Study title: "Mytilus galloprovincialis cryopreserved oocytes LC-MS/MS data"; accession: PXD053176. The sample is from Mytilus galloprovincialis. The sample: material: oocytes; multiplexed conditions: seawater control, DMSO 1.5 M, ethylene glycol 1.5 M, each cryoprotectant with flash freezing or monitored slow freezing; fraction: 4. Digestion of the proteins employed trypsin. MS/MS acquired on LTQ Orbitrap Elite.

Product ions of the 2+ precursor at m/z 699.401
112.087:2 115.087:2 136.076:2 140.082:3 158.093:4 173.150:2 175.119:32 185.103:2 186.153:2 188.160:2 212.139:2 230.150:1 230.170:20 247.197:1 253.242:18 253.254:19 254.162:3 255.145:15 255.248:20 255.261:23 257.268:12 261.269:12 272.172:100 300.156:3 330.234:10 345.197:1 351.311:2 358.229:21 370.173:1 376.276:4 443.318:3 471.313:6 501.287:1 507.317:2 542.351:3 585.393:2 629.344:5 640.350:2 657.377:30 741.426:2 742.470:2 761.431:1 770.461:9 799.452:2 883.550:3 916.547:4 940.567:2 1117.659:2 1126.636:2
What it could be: {"(+229.16)-QIADLIGADPR": "high, 99%"}
Modifications: a TMT 6/10/11-plex tag on the N-terminus | Formula: C58[13C]4H105N16[15N]O19 | Matched intensity: 65% | Bonds covered: 9 of 10 | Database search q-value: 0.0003 | From protein: Cysteine desulfurase (MGAL_10B085461, A0A8B6GZT3) | Position in protein: 111-121
Peaks accounted for: [(175.119, "y1"), (272.172, "y2"), (741.426, "y7"), (358.229, "b1"), (471.313, "b2"), (542.351, "b3"), (657.377, "b4"), (770.461, "b5"), (883.550, "b6"), (940.567, "b7"), (1126.636, "b9"), (158.093, "y1-17"), (254.162, "y2-18"), (255.145, "y2-17"), (370.173, "y3-17"), (640.350, "b4-17"), (330.234, "a1"), (443.318, "a2"), (742.470, "a5"), (300.156, "int IAD"), (112.087, "imm. R-17"), (230.170, "intact tag")]